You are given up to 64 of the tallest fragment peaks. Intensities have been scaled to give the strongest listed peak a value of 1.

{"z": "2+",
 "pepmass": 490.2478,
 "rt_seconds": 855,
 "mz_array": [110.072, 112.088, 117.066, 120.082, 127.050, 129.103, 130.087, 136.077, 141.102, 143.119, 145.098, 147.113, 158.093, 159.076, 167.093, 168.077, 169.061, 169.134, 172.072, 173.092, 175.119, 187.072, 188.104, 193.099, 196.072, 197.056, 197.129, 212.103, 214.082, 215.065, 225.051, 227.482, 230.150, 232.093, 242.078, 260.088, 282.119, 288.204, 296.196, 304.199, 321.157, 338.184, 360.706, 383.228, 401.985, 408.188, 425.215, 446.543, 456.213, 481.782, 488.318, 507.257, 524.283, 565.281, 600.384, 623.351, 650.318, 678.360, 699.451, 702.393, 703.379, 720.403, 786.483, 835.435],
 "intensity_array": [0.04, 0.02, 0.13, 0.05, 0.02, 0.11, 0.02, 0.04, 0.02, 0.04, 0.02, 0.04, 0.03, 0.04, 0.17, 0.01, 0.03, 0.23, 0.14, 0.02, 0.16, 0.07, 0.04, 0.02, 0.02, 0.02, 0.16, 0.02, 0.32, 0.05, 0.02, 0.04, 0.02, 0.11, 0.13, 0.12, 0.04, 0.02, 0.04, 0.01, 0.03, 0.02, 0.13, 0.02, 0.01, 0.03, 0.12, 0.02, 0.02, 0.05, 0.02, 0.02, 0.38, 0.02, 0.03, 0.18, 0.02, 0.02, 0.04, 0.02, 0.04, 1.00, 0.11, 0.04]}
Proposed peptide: (cam)-SDPVVSYR (prob. 0.85)
Molecular formula: C42H66N12O15; Calculated mass: 978.4771 Da; Matched intensity: 64%; Protein's organism: Homo sapiens
Interpreted peaks: R-17 immonium (112.09), a(1) (117.07), Y immonium (136.08), y(1)-17 (158.09), int PV-28 (169.13), y(1) (175.12), int PV (197.13), a(2) (232.09), b(2)-18 (242.08), b(2) (260.09), int PVV (296.20), y(2)-17 (321.16), y(2) (338.18), y(6)^2+ (360.71), int PVVS (383.23), y(3)-17 (408.19), y(3) (425.22), b(4) (456.21), y(4)-17 (507.26), y(4) (524.28), y(5) (623.35), y(6)-18 (702.39), y(6)-17 (703.38), y(6) (720.40), y(7) (835.44)

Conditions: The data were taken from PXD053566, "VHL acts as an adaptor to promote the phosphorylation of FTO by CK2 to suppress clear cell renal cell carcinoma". The sample material stems from Homo sapiens. The study asks how loss of the VHL E3 ligase drives clear cell renal cell carcinoma, and proposes that VHL binds the m6A demethylase FTO and acts as an adaptor for CK2 phosphorylation of FTO. Two proteomics runs are deposited, likely from interaction or phosphorylation analysis of cultured cells. Protein cleavage by trypsin. Acquired on Q Exactive HF with HCD.